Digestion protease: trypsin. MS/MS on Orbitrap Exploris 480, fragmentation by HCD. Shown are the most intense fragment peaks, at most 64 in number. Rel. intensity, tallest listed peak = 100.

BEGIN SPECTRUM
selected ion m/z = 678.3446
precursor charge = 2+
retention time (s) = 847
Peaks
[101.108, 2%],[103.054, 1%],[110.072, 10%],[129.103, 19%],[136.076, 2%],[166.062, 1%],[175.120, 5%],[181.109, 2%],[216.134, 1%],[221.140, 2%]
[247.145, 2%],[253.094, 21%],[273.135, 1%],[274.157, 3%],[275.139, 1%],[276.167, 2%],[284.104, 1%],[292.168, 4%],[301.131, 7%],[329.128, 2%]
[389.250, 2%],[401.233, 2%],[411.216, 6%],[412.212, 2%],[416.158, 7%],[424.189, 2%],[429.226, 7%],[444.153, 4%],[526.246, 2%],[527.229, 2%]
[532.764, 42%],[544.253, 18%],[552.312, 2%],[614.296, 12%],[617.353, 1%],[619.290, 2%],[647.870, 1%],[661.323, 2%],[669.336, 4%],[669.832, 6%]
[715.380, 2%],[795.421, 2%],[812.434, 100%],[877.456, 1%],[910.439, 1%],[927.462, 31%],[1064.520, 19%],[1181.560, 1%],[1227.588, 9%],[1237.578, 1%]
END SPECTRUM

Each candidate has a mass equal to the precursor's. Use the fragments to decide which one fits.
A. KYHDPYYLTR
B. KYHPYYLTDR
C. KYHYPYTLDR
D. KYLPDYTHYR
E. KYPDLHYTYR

A, KYHDPYYLTR.

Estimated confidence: 0.99
Interpreted peaks: a1 (101.108) | H immonium (110.072) | Y immonium (136.076) | y1 (175.120) | internal-HD (253.094) | internal-YH-CO (273.135) | b2-H2O (274.157) | b2-NH3 (275.139) | y2 (276.167) | b2 (292.168) | internal-YH (301.131) | y3 (389.250) | a3 (401.233) | b3-H2O (411.216) | internal-YHD (416.158) | internal-PYY (424.189) | b3 (429.226) | b4-H2O (526.246) | b4-NH3 (527.229) | y8 2+ (532.764) | b4 (544.253) | y4 (552.312) | y9 2+ (614.296) | prec-H2O 2+ (669.336) | prec-NH3 2+ (669.832) | y5 (715.380) | y6 (812.434) | y7-NH3 (910.439) | y7 (927.462) | y8 (1064.520) | b9 (1181.560) | y9 (1227.588)